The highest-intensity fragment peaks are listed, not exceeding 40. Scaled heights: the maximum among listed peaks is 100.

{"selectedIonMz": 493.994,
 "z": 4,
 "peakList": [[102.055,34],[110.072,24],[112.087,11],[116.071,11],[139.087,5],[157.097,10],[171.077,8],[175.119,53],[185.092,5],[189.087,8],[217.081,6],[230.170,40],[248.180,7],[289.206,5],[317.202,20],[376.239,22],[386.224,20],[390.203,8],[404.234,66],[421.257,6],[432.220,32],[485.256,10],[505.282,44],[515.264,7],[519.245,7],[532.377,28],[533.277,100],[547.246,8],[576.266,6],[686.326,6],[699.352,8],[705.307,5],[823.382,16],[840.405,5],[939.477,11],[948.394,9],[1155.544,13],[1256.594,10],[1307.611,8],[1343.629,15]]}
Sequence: [+229.1629]-SSEPSTSEVHRDQER - very strong
Elemental formula: C76[13C]4H130N25[15N]O32
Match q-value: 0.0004
Protein's organism: Homo sapiens
Observed mass: 1971.947 Da
Residues whose order the peaks leave open: S7-E8, H10-R11, Q13-E14
Annotation: immonium E = 102.06, immonium H = 110.07, immonium R-NH3 = 112.09, internal-PS-CO = 157.10, internal-ST-H2O = 171.08, y1 = 175.12, internal-PS = 185.09, internal-ST = 189.09, internal-SE = 217.08, cleaved tag = 230.17, a1 = 289.21, b1 = 317.20, a2 = 376.24, b2-H2O = 386.22, b2 = 404.23, y3 = 432.22, a3 = 505.28, b3-H2O = 515.26, b3 = 533.28, y4 = 547.25, y5-NH3 = 686.33, b5-H2O = 699.35, y6-NH3 = 823.38, y6 = 840.41, y7 = 939.48, y9 = 1155.54, y10 = 1256.59, y11 = 1343.63

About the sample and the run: The origin of the sample is Homo sapiens. Sample details: material: lysate mix of HEK293, K-562, HepG2 cells and placenta; method: kinobeads pull-down, TMT labelled. The enzyme used for digestion was trypsin.